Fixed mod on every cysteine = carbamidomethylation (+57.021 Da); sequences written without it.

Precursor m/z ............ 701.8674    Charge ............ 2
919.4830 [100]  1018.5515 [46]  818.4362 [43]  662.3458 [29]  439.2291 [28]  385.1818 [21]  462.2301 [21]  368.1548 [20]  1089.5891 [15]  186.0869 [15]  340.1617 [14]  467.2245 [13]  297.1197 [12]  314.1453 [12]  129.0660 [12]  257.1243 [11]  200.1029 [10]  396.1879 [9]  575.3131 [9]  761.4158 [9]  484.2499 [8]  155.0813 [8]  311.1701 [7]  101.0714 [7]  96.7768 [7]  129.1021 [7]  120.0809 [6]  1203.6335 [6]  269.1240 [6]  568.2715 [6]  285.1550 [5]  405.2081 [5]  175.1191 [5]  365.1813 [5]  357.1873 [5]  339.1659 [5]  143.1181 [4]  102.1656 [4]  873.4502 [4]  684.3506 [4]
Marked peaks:
| m/z | ion |
|---|---|
| 101.0714 | a2 |
| 129.0660 | b2 |
| 129.1021 | y1-18 |
| 186.0869 | AN internal |
| 200.1029 | b3 |
| 257.1243 | AAN internal |
| 285.1550 | NAV internal |
| 297.1197 | b4-17 |
| 314.1453 | b4 |
| 357.1873 | a5 |
| 368.1548 | b5-17 |
| 385.1818 | b5 |
| 405.2081 | y4 |
| 462.2301 | y5 |
| 467.2245 | b6-17 |
| 484.2499 | b6 |
| 568.2715 | b7-17 |
| 575.3131 | y6 |
| 662.3458 | y7 |
| 761.4158 | y8 |
| 818.4362 | y9 |
| 919.4830 | y10 |
| 1018.5515 | y11 |
| 1089.5891 | y12 |
| 1203.6335 | y13 |
Match: GAANAVTGVSLGGSNK
Match confidence: 99%
Mods: none | Chemical formula: C57H99N19O22 | Calculated mass: 1401.7212 Da | Error: -0.7 ppm | Intensity explained: 79% | Specificity: one end was not made by the enzyme

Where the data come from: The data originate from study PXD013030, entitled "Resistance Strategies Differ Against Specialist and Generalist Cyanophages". The digestion used trypsin. MS2 spectra: HCD, acquired on Q Exactive.